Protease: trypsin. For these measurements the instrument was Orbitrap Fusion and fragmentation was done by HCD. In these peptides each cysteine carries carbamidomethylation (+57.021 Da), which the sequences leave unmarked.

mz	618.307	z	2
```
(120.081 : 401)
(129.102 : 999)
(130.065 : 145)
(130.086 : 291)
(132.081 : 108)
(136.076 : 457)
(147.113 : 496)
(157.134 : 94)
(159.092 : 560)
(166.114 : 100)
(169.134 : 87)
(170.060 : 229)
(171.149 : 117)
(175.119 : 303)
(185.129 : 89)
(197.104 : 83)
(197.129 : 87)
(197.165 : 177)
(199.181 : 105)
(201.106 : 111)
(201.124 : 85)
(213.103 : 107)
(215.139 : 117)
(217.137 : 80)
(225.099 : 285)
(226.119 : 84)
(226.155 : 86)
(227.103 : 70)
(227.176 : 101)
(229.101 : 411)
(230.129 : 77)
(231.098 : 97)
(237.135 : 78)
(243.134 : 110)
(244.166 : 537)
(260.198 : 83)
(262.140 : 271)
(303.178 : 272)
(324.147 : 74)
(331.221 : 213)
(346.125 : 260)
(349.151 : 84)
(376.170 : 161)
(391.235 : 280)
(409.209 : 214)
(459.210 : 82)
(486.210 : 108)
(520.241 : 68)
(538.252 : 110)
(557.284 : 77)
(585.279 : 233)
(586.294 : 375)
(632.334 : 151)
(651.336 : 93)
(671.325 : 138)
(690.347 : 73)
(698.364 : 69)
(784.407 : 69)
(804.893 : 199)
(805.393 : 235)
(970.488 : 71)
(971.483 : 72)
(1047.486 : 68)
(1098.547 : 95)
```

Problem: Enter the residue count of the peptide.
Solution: The peptide has 10 residues.

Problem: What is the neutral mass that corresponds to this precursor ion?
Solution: Computed: 1234.599 Da. Method: (m/z − 1.00728) × 2.

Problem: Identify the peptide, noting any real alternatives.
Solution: HSFNVLEFDK
Probability: 99%

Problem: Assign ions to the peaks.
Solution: 120.081 Imm-F, 129.102 y1-H2O+, 130.086 y1-NH3+, 147.113 y1+, 197.104 a2+, 225.099 b2+, 262.140 y2+, 349.151 internal-SFN, 409.209 y3+, 486.210 b4+, 520.241 y4-H2O+, 538.252 y4+, 557.284 a5+, 585.279 b5+, 651.336 y5+, 698.364 b6+, 1098.547 y9+

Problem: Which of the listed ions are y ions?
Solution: y1, y2, y3, y4, y5 and y9.

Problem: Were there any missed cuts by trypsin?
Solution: The peptide contains none.

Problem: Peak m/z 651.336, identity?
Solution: m/z: 651.336 | Ion: y5+ | Description: the last 5 residues (LEFDK), charge 1+

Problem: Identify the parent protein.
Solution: Endonuclease MutS2 (mutS2, Q8RIK8), residues 4 to 13.